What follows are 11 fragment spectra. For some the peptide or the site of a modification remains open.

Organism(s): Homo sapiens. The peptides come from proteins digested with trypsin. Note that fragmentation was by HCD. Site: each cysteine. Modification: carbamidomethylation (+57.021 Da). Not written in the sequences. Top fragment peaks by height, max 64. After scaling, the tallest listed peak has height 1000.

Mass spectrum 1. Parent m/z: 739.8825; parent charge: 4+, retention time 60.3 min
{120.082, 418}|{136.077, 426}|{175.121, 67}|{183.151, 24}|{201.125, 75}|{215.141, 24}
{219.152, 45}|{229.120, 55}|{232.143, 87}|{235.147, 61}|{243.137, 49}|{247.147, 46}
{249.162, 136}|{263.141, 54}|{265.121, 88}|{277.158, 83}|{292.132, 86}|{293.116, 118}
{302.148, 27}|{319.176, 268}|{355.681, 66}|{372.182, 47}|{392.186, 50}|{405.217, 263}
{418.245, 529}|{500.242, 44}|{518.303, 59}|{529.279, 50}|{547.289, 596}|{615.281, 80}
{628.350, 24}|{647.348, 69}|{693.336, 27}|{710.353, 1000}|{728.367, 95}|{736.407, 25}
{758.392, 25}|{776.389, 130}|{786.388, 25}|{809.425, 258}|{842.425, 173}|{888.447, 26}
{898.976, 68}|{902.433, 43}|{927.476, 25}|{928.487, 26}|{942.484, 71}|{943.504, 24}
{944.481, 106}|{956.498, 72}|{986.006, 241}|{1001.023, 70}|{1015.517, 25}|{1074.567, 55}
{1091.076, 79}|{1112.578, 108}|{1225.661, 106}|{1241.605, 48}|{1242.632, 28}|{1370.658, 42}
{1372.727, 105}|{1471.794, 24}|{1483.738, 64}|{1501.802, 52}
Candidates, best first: {"LYQLEEPLSSILDRDDIFVYEVSGR": "99%"}
Monoisotopic mass: 2955.4866 Da
Precursor error: +4.8 ppm
Protein match: Ubiquitin carboxyl-terminal hydrolase 11 (USP11, P51784)
Protein positions: 553-577
Organism: Homo sapiens
Ion assignments: 175.12 (y1+), 232.14 (y2+), 319.18 (y3+), 418.25 (y4+), 547.29 (y5+), 710.35 (y6+), 355.68 (y6++), 809.43 (y7+), 956.50 (y8+), 728.37 (y12++), 842.43 (y14++), 898.98 (y15++), 942.48 (y16++), 986.01 (y17++), 1091.08 (y19++), 277.16 (b2+), 405.22 (b3+), 518.30 (b4+), 647.35 (b5+), 776.39 (b6+), 1501.80 (b13+), 944.48 (b16++), 1001.02 (b17++), 1074.57 (b18++), 302.15 (y3-NH3+), 529.28 (y5-H2O+), 249.16 (a2+), 201.13 (LS internal), 215.14 (LE-CO internal), 219.15 (FV-CO internal), 229.12 (LD internal), 235.15 (VY-CO internal), 243.14 (LE internal), 247.15 (FV internal), 263.14 (VY internal), 265.12 (YE-CO internal), 292.13 (YQ internal), 293.12 (YE internal), 372.18 (LEE internal), 392.19 (VYE internal), 500.24 (QLEE internal), 120.08 (imm(F)), 136.08 (imm(Y))

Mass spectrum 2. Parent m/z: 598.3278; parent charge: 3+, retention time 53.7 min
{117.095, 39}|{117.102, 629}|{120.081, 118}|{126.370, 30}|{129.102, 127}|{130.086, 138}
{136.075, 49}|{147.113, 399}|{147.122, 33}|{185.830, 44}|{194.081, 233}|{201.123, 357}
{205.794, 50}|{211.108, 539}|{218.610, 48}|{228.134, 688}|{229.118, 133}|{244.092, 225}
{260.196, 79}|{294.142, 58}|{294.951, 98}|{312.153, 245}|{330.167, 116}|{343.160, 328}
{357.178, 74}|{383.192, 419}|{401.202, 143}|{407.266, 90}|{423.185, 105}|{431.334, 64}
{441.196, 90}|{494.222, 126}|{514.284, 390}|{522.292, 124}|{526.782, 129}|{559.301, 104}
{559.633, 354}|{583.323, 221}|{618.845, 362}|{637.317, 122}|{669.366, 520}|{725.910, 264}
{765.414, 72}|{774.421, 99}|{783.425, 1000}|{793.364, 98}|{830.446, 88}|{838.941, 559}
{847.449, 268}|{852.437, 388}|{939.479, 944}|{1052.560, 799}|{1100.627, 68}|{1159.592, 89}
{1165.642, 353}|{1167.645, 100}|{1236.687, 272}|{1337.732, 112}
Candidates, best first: {"VQDLTALLSSKDDFIK": "99%"}
Monoisotopic mass: 1791.9618 Da
Precursor error: -0.1 ppm
Protein match: Caspase recruitment domain-containing protein 9 (CARD9, Q9H257)
Protein positions: 130-145
Organism: Homo sapiens
Ion assignments: 147.11 (y1+), 260.20 (y2+), 407.27 (y3+), 522.29 (y4+), 637.32 (y5+), 765.41 (y6+), 852.44 (y7+), 939.48 (y8+), 1052.56 (y9+), 526.78 (y9++), 1165.64 (y10+), 583.32 (y10++), 1236.69 (y11+), 618.85 (y11++), 1337.73 (y12+), 669.37 (y12++), 725.91 (y13++), 783.43 (y14++), 847.45 (y15++), 228.13 (b2+), 343.16 (b3+), 129.10 (y1-H2O+), 130.09 (y1-NH3+), 774.42 (y14-H2O++), 838.94 (y15-NH3++), 211.11 (b2-NH3+), 201.12 (LS internal), 229.12 (DL internal), 244.09 (QD internal), 312.15 (DLT-H2O internal), 330.17 (DLT internal), 357.18 (QDL internal), 401.20 (DLTA internal), 120.08 (imm(F))

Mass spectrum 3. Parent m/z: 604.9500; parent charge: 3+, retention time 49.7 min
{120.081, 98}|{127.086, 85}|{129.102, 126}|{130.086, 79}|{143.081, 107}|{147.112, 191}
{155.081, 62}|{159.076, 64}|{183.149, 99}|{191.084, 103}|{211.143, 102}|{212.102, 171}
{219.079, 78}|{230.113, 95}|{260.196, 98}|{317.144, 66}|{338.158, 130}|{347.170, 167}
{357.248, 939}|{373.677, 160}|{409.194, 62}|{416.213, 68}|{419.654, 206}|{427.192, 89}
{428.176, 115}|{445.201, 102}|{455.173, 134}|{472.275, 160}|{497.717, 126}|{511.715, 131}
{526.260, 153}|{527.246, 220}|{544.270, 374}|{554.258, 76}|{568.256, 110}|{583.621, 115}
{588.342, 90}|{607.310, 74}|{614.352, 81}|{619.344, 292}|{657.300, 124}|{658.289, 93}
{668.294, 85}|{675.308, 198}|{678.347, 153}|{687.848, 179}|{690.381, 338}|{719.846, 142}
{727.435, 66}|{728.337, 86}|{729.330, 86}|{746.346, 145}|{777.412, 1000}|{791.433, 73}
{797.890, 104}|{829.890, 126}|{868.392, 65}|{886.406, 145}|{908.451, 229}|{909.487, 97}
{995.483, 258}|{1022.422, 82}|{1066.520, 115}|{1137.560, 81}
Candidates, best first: {"QSTQVMAASMSAFDPLK with an M+1 precursor": "90%"}
Monoisotopic mass: 1810.8594 Da
Protein match: Protein TFG (TFG, Q92734)
Protein positions: 156-172
Organism: Homo sapiens
Ion assignments: 147.11 (y1+), 260.20 (y2+), 357.25 (y3+), 472.28 (y4+), 619.34 (y5+), 690.38 (y6+), 777.41 (y7+), 908.45 (y8+), 995.48 (y9+), 1066.52 (y10+), 1137.56 (y11+), 317.14 (b3+), 445.20 (b4+), 544.27 (b5+), 675.31 (b6+), 746.35 (b7+), 129.10 (y1-H2O+), 130.09 (y1-NH3+), 427.19 (b4-H2O+), 428.18 (b4-NH3+), 526.26 (b5-H2O+), 527.25 (b5-NH3+), 657.30 (b6-H2O+), 658.29 (b6-NH3+), 728.34 (b7-H2O+), 886.41 (b9-H2O+), 143.08 (AA internal), 159.08 (AS internal), 183.15 (PL-CO internal), 191.08 (SM-CO internal), 211.14 (PL internal), 212.10 (TQ-H2O internal), 219.08 (SM internal), 230.11 (TQ internal), 416.21 (STQV internal), 120.08 (imm(F))

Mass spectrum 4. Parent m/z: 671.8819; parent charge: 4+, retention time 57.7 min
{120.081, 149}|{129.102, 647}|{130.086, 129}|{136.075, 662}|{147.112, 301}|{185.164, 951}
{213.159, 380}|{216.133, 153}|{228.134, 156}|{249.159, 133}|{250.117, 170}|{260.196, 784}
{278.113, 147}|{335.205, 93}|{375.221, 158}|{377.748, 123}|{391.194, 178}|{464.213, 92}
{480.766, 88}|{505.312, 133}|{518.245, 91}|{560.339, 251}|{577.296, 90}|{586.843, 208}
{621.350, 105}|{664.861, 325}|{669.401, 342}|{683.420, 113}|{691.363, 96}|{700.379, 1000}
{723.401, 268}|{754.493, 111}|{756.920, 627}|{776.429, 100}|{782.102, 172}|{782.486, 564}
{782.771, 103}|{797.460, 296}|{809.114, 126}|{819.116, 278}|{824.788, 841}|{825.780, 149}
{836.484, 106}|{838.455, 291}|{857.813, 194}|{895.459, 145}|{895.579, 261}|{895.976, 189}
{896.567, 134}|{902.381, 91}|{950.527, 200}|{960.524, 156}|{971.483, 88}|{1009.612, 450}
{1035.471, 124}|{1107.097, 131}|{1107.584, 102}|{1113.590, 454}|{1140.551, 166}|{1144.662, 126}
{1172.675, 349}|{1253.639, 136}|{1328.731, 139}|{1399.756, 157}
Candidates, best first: {"LVQTRAILNYIASKYNLYGKDIK": "99%"}
Monoisotopic mass: 2683.5061 Da
Precursor error: -2.8 ppm
Ion assignments: 147.11 (y1+), 260.20 (y2+), 375.22 (y3+), 560.34 (y5+), 723.40 (y6+), 836.48 (y7+), 950.53 (y8+), 1113.59 (y9+), 621.35 (y10++), 664.86 (y11++), 1399.76 (y12+), 700.38 (y12++), 756.92 (y13++), 838.46 (y14++), 782.10 (y20+++), 824.79 (y21+++), 857.81 (y22+++), 213.16 (b2+), 669.40 (b6+), 335.21 (b6++), 782.49 (b7+), 895.58 (b8+), 1009.61 (b9+), 505.31 (b9++), 1172.68 (b10+), 586.84 (b10++), 809.11 (b21+++), 129.10 (y1-H2O+), 130.09 (y1-NH3+), 185.16 (a2+), 754.49 (a7+), 216.13 (SK internal), 228.13 (VQ internal), 250.12 (NY-CO internal), 278.11 (NY internal), 391.19 (LNY internal), 464.21 (YGKD internal), 136.08 (imm(Y))

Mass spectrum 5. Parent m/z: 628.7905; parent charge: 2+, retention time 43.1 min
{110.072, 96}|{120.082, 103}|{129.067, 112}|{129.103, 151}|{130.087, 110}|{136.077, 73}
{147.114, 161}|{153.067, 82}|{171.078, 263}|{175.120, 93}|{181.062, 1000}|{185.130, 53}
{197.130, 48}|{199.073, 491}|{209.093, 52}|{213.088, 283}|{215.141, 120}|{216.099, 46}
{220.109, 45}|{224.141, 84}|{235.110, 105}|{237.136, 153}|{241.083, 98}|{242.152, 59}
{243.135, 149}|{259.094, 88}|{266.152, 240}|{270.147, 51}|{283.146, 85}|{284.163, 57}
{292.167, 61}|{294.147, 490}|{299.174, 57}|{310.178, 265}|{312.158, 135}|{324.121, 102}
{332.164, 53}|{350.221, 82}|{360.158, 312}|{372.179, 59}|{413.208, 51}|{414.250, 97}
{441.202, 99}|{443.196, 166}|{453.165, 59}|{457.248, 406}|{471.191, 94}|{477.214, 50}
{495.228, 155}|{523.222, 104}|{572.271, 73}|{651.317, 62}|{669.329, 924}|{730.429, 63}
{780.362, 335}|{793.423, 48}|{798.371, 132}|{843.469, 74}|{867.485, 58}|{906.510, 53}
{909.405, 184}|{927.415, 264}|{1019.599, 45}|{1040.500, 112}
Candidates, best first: {"[+42.0106]-SSLEEPDFYK": "99%"}
Monoisotopic mass: 1255.5608 Da
Precursor error: +4.5 ppm
Protein match: Interleukin-12 subunit alpha (IL12A, P29459)
Protein positions: 181-190
Organism: Homo sapiens
Ion assignments: 147.11 (y1+), 310.18 (y2+), 457.25 (y3+), 572.27 (y4+), 669.33 (y5+), 798.37 (y6+), 927.42 (y7+), 1040.50 (y8+), 129.10 (y1-H2O+), 130.09 (y1-NH3+), 292.17 (y2-H2O+), 651.32 (y5-H2O+), 780.36 (y6-H2O+), 909.41 (y7-H2O+), 199.07 (b2-H2O+), 312.16 (b3-H2O+), 441.20 (b4-H2O+), 360.16 (PDF internal), 372.18 (LEE internal), 523.22 (PDFY internal), 120.08 (imm(F)), 136.08 (imm(Y))

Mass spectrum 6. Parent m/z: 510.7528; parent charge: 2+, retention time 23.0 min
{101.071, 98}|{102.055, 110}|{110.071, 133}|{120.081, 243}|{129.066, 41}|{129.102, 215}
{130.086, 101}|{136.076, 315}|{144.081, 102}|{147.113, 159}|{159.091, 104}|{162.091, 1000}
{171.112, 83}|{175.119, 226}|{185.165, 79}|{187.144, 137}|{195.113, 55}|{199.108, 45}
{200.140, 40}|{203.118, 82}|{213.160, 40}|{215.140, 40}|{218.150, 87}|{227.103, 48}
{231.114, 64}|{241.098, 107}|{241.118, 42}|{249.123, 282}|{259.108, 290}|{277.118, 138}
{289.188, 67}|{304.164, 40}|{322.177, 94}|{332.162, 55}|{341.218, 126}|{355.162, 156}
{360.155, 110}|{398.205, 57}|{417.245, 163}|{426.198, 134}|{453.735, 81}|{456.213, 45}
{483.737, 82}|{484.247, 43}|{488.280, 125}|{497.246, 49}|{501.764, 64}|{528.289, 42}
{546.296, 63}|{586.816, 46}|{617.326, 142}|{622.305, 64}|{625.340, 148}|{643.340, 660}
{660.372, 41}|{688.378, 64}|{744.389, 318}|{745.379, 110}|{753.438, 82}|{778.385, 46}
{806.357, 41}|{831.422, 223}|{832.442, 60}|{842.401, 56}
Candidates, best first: {"[+42.0106]-FSTPEQAAK": "99%"}
Monoisotopic mass: 1019.4924 Da
Precursor error: -1.3 ppm
Protein match: Heterogeneous nuclear ribonucleoprotein L (HNRNPL, P14866)
Protein positions: 485-493
Organism: Homo sapiens
Ion assignments: 147.11 (y1+), 218.15 (y2+), 289.19 (y3+), 417.25 (y4+), 643.34 (y6+), 322.18 (y6++), 744.39 (y7+), 831.42 (y8+), 277.12 (b2+), 129.10 (y1-H2O+), 130.09 (y1-NH3+), 200.14 (y2-H2O+), 259.11 (b2-H2O+), 360.16 (b3-H2O+), 162.09 (a1+), 249.12 (a2+), 171.11 (TP-CO internal), 199.11 (TP internal), 227.10 (PE internal), 355.16 (PEQ internal), 426.20 (PEQA internal), 101.07 (imm(Q)), 102.06 (imm(E)), 120.08 (imm(F))

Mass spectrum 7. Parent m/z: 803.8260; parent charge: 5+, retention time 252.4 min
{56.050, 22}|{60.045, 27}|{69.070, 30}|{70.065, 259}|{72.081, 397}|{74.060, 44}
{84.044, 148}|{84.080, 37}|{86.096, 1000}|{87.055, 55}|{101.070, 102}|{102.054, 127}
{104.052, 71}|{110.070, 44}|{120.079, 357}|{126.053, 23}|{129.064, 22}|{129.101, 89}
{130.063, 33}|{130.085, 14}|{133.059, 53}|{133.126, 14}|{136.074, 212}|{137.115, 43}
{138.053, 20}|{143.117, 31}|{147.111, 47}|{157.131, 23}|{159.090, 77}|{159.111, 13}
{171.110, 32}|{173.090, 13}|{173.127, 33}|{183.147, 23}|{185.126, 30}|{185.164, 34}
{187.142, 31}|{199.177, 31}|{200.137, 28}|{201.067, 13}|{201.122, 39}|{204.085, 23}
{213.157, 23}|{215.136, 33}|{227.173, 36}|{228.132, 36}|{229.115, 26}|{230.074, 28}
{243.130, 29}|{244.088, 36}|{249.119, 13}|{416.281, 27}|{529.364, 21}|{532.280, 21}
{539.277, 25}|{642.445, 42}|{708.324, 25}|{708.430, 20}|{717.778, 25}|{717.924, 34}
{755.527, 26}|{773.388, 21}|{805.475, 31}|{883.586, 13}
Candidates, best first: {"KVFDKYMTISGFQIEETIDRETSGNLEQLLLAVVK": "60%", "other": "40%"}
Ion assignments: 147.11 (y1+), 74.06 (y1++), 173.13 (y3++), 416.28 (y4+), 529.36 (y5+), 642.45 (y6+), 755.53 (y7+), 883.59 (y8+), 773.39 (b13++), 129.10 (y1-H2O+), 130.09 (y1-NH3+), 143.12 (AV-CO internal), 157.13 (LA-CO internal), 171.11 (AV internal), 185.13 (LA internal), 187.14 (TI-CO internal), 199.18 (LL-CO internal), 200.14 (NL-CO internal), 201.12 (IS internal), 215.14 (TI internal), 227.17 (LL internal), 228.13 (NL internal), 229.12 (ID internal), 243.13 (IE internal), 60.05 (imm(S)), 72.08 (imm(V)), 84.04 (imm(E-H2O)), 84.08 (imm(K-NH3)), 86.10 (imm(L/I)), 87.06 (imm(N)), 101.07 (imm(Q)), 102.05 (imm(E)), 104.05 (imm(M)), 120.08 (imm(F)), 136.07 (imm(Y))

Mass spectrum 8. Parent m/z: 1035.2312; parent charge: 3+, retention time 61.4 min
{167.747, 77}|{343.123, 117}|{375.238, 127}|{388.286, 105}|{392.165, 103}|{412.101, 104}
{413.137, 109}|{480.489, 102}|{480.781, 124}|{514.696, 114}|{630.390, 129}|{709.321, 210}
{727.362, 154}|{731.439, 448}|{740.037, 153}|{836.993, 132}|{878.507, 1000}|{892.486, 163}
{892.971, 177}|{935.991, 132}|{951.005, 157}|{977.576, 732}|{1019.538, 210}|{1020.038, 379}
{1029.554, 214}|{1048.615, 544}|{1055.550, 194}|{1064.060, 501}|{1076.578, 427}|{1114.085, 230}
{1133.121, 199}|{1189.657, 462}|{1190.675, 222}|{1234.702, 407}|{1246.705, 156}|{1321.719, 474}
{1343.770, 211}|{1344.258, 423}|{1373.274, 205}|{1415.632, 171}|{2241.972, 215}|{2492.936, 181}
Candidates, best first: {"SGSEGPVLLLLHGGGHSALSWAVFTAAIISR": "90%"}
Monoisotopic mass: 3102.6615 Da
Precursor error: +3.3 ppm
Protein match: Protein phosphatase methylesterase 1 (PPME1, Q9Y570)
Protein positions: 72-102
Organism: Homo sapiens
Ion assignments: 375.24 (y3+), 630.39 (y6+), 731.44 (y7+), 878.51 (y8+), 977.58 (y9+), 1048.62 (y10+), 1234.70 (y11+), 1321.72 (y12+), 951.01 (y19++), 1019.54 (y20++), 1343.77 (y26++), 727.36 (b8+), 1064.06 (b22++), 480.78 (y9-NH3++), 343.12 (b4-H2O+), 1029.55 (parent-NH3+++), 1020.04 (y20++ isotope)

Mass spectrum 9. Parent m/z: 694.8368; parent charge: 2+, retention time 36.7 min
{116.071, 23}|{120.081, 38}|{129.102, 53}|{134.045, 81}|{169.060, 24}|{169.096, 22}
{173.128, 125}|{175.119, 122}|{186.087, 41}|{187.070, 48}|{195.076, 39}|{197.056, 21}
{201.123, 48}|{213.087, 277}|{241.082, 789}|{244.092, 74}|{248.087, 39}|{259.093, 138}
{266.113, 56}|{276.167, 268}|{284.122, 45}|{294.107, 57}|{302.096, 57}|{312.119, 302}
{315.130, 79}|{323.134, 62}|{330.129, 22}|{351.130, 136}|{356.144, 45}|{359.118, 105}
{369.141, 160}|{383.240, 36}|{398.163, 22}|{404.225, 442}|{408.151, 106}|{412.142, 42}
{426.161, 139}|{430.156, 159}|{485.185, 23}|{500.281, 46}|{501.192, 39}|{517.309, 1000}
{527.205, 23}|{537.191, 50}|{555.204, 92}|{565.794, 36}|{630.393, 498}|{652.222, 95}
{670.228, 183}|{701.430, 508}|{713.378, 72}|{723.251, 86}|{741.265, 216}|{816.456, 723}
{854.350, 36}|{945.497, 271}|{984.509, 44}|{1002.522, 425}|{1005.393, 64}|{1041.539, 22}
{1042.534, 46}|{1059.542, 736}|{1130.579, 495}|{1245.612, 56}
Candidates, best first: {"[+42.0106]-TDAGGEDAILQTR": "99%"}
Monoisotopic mass: 1387.6579 Da
Precursor error: +0.8 ppm
Protein match: Ubiquitin-like-conjugating enzyme ATG3 (ATG3, Q9NT62)
Protein positions: 186-198
Organism: Homo sapiens
Ion assignments: 175.12 (y1+), 276.17 (y2+), 404.23 (y3+), 517.31 (y4+), 630.39 (y5+), 701.43 (y6+), 816.46 (y7+), 945.50 (y8+), 1002.52 (y9+), 1059.54 (y10+), 1130.58 (y11+), 565.79 (y11++), 1245.61 (y12+), 259.09 (b2+), 330.13 (b3+), 500.28 (y4-NH3+), 984.51 (y9-H2O+), 1041.54 (y10-H2O+), 241.08 (b2-H2O+), 312.12 (b3-H2O+), 369.14 (b4-H2O+), 426.16 (b5-H2O+), 555.20 (b6-H2O+), 670.23 (b7-H2O+), 741.27 (b8-H2O+), 854.35 (b9-H2O+), 116.07 (a1+), 186.09 (AGG internal), 187.07 (DA internal), 244.09 (DAG internal), 302.10 (GED internal), 315.13 (AGGE internal), 359.12 (GGED internal)

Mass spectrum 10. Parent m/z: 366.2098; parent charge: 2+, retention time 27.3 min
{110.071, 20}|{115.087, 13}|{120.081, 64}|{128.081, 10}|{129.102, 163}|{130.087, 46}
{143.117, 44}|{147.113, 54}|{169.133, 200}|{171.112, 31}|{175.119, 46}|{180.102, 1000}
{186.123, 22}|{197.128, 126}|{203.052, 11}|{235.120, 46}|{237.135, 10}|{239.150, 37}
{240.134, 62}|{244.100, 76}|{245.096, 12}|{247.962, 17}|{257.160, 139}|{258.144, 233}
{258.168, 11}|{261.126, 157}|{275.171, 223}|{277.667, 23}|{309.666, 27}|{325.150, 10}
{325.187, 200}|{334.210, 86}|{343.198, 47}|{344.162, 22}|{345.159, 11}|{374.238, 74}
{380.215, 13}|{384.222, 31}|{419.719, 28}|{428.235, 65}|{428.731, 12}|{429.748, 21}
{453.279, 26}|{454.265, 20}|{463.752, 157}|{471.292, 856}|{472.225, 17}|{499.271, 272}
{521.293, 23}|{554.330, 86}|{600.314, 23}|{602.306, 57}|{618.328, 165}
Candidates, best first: {"IM[+15.9949]PVQK": "99%"}
Monoisotopic mass: 730.4047 Da
Precursor error: +0.4 ppm
Protein match: Small ribosomal subunit protein uS5 (RPS2, P15880)
Protein positions: 109-114
Organism: Homo sapiens
Ion assignments: 147.11 (y1+), 275.17 (y2+), 374.24 (y3+), 471.29 (y4+), 618.33 (y5+), 309.67 (y5++), 261.13 (b2+), 129.10 (y1-H2O+), 130.09 (y1-NH3+), 257.16 (y2-H2O+), 258.14 (y2-NH3+), 453.28 (y4-H2O+), 454.27 (y4-NH3+), 554.33 (y5-CH4SO+), 277.67 (y5-CH4SO++), 197.13 (b2-CH4SO+), 334.21 (parent-CH4SO++), 325.19 (PVQ internal), 344.16 (M[+15.9949]PV internal), 472.23 (M[+15.9949]PVQ internal)

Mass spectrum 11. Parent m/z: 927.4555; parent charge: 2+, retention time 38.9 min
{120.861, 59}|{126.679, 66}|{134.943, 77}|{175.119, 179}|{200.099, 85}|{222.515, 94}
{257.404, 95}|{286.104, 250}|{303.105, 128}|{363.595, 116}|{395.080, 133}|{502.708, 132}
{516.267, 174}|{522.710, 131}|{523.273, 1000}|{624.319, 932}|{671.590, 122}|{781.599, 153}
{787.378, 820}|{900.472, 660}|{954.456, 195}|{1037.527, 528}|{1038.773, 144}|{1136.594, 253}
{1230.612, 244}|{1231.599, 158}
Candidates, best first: {"SDTVLSDVHLYTPNHR": "90%"}
Monoisotopic mass: 1852.9068 Da
Precursor error: -5.6 ppm
Protein match: Methyltransferase-like protein 22 (METTL22, Q9BUU2)
Protein positions: 17-32
Organism: Homo sapiens
Ion assignments: 175.12 (y1+), 523.27 (y4+), 624.32 (y5+), 787.38 (y6+), 900.47 (y7+), 1037.53 (y8+), 1136.59 (y9+), 516.27 (b5+), 954.46 (b9+), 1230.61 (b11+), 286.10 (b3-H2O+)